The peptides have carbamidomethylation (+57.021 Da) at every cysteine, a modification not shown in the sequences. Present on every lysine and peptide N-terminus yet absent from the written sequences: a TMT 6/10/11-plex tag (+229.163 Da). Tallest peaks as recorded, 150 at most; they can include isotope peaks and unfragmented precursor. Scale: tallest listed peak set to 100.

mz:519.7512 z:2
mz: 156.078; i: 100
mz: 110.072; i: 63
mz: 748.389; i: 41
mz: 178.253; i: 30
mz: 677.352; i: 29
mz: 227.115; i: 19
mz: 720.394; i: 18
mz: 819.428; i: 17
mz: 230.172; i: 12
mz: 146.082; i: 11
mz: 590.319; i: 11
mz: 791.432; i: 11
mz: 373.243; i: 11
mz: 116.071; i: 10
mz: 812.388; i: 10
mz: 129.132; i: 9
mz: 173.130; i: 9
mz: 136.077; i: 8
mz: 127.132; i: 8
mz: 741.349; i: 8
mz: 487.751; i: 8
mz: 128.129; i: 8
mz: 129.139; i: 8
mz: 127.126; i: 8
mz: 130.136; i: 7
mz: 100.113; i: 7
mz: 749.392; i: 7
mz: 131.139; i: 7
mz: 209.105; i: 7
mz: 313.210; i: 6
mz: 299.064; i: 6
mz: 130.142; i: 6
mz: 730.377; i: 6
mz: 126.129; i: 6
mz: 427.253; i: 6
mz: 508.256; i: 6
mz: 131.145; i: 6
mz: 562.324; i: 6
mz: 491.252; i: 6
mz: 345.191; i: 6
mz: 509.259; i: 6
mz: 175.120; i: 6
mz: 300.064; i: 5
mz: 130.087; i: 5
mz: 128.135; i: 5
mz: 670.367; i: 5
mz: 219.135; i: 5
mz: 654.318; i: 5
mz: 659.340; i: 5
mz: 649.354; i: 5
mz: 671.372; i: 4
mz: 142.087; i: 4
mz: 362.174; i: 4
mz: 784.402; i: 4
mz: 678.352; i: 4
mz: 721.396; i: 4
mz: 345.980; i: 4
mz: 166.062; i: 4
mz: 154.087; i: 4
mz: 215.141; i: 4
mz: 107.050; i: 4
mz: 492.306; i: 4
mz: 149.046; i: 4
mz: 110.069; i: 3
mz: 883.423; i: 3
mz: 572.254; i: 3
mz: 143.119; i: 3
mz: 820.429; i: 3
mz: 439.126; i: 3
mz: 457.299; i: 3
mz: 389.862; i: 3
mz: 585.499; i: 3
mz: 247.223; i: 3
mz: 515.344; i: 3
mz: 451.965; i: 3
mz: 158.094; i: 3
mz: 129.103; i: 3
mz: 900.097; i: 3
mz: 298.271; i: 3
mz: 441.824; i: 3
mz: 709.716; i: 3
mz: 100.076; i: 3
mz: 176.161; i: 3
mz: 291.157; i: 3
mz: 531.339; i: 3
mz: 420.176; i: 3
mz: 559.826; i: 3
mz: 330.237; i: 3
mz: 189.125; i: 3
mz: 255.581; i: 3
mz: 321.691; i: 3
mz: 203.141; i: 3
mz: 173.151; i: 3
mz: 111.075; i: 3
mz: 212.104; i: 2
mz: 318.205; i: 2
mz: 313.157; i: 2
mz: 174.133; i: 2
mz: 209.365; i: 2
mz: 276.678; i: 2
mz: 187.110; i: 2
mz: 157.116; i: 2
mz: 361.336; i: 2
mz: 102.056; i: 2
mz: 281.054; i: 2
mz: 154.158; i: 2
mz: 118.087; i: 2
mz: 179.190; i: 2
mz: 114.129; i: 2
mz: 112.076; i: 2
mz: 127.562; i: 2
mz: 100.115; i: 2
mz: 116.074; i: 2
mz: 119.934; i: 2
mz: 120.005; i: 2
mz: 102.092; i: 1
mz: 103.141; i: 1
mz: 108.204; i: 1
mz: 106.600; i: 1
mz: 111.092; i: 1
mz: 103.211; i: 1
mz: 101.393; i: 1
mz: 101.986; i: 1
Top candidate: M[Oxidation]NYSAAH
Certainty: highly likely
Calculated monoisotopic mass: 1037.4803 Da; Precursor mass error: +7.2 ppm; Protein: DUF3786 domain-containing protein (Dhaf_3721, B8FRH7); Location: 1-7; Species: Desulfitobacterium hafniense; Neutral mass: 1037.488 Da; Order not fixed by the main ion series: M1-N2
Ion assignments:
imm H	110.072
imm H iso1	111.075
reporter ion	126.129
reporter ion	127.126
reporter ion	127.132
reporter ion	128.129
reporter ion	128.135
reporter ion	129.132
reporter ion	129.139
reporter ion	130.136
reporter ion	130.142
reporter ion	131.139
reporter ion	131.145
imm Y	136.077
y1	156.078
y2-H2O	209.105
y2	227.115
cleaved tag	230.172
b2-CH4SO	427.253
parent-CH4SO 2+	487.751
b2	491.252
b3-CH4SO	590.319
b3	654.318
b4-CH4SO	677.352
b4-CH4SO iso1	678.352
b4	741.349
b5-CH4SO	748.389
b5-CH4SO iso1	749.392
b5	812.388
b6-CH4SO	819.428
b6-CH4SO iso1	820.429
b6	883.423

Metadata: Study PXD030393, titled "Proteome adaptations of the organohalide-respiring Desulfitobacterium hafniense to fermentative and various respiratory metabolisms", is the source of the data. Taxon: Desulfitobacterium hafniense DCB-2. Cell pellets sonicated, SDS-solubilised, FASP digestion with Lys-C/trypsin, TMT10plex labelling, pooled, OFF-Gel fractionation into 12 fractions; nano RP C18 LC on Orbitrap Fusion Lumos, top-speed DDA with HCD. Conditions of this sample: strain: DCB-2; material: cells; extract: OFF-Gel peptide fraction; fraction: 10. Proteolysis: trypsin. Instrument and fragmentation method: Orbitrap Fusion Lumos, HCD.